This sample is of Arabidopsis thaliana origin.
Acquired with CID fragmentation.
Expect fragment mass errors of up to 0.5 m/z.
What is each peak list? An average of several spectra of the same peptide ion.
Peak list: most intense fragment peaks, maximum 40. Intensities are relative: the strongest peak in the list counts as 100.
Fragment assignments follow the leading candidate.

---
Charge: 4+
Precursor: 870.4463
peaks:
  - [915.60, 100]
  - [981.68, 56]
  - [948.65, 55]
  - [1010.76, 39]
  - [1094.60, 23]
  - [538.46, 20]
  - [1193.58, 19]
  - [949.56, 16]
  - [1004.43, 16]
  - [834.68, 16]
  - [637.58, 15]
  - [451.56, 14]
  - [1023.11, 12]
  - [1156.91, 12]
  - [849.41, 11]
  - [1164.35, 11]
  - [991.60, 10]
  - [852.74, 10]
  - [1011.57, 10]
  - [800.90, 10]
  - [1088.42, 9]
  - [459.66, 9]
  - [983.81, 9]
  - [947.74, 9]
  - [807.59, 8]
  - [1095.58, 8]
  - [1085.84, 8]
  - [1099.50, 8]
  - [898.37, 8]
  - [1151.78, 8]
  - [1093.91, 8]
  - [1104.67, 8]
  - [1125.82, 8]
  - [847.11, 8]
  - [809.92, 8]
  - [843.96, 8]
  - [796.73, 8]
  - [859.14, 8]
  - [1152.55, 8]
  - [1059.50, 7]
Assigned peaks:
451.56,y1
538.46,y2
637.58,y3
807.59,y5
809.92,b12²⁺
834.68,b5
947.74,b6
1059.50,y15-NH3²⁺
1094.60,b7
1095.58,b7 isotope
1099.50,b16²⁺
1156.91,b17²⁺
1193.58,y18²⁺
Candidate sequences: {"(itraq8)-TEVEALFPPGSWYHMFDMTQAVVSK(itraq8)": "confident"}
Theoretical neutral mass: 3477.7562 Da
Protein: Alpha-xylosidase 1 (XYL1, Q9S7Y7)
Residues: 707-731
Residues the ladder does not order: T1-A5, P8-W12, Y13-F16, M18-Q20, A21-V22